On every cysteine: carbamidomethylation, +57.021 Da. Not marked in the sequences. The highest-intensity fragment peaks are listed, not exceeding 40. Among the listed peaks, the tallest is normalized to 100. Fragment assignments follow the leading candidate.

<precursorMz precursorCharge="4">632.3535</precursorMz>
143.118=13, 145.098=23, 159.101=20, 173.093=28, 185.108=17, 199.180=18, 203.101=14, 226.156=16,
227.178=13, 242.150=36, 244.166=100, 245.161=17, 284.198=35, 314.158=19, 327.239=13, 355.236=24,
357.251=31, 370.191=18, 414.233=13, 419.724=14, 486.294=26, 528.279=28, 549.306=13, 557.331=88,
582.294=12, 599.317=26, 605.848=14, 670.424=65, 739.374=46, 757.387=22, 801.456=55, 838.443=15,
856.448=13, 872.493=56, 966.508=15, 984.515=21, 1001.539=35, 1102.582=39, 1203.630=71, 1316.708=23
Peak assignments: 244.17 is y2 +PK | 357.25 is y3 +L | 486.29 is y4 +E | 557.33 is y5 +A | 801.46 is y7 +MI | 872.49 is y8 +A | 1001.54 is y9 +E | 1102.58 is y10 +T | 1203.63 is y11 +T | 1316.71 is y12 +I | 173.09 is b2 +TA | 414.23 is b4 +LQ | 528.28 is b5 +N | 599.32 is b6 +A | 757.39 is b8 +AS | 856.45 is b9 +V | 984.52 is b11 +AG | 226.16 is y2-H2O | 582.29 is b6-NH3 | 739.37 is b8-H2O | 838.44 is b9-H2O | 966.51 is b11-H2O | 145.10 is a2 | 199.18 is internal-LL-CO | 227.18 is internal-LL | 242.15 is internal-LQ | 284.20 is internal-GLL | 355.24 is internal-AGLL
Leading candidate: TALQNAASVAGLLITTEAMIAELPK
Posterior probability: 99%
PTMs: none
Molecular formula: C111H192N28O36S
Calculated mass: 2525.3775 Da
Intensity explained: 80%
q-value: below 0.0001
Observed mass: 2525.385 Da

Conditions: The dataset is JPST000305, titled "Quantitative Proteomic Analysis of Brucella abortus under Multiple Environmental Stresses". Sample organism: Brucella abortus. Sample conditions: strain: 104-M; material: cells. Digestion of the proteins employed trypsin. Instrument | Q Exactive.